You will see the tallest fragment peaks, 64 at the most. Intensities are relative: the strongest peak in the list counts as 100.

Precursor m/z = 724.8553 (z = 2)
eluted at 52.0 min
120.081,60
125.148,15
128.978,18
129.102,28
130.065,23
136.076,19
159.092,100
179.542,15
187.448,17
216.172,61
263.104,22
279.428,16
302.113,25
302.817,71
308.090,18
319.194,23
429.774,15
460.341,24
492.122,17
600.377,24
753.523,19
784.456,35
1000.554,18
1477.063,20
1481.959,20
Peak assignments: 120.081 immonium F, 129.102 y_1-H2O+, 159.092 immonium W, 263.104 b_2+, 319.194 y_3+, 600.377 y_6+, 784.456 y_8+
Interpretation: FDWDTPSPALTAK
Confidence: 0.90
Next best: none
Modified residues: none
Molecular formula: C67H97N15O21
Intensity explained: 40%
Source protein: Uncharacterized protein YMR178W (ALT_6931, A0AAN4PN55)
Stretches of unproven order: F1-D2, W3-T5, P6-S7, P8-L10, T11-K13

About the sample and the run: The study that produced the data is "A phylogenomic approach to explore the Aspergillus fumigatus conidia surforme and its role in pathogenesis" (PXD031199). Trypsin shaving of the conidial surface of four Aspergillus species (A. fumigatus, A. fischeri, A. oerlinghausenensis, A. lentulus) in resting and swollen (4 h germinated) conidia. The aim is to find surface proteins unique to A. fumigatus. Three biological replicates per species. Sample conditions: material: conidial surface peptides (trypsin shaving); medium: potato dextrose agar. Proteins were cut into peptides with trypsin. Analysis was carried out on Q Exactive HF.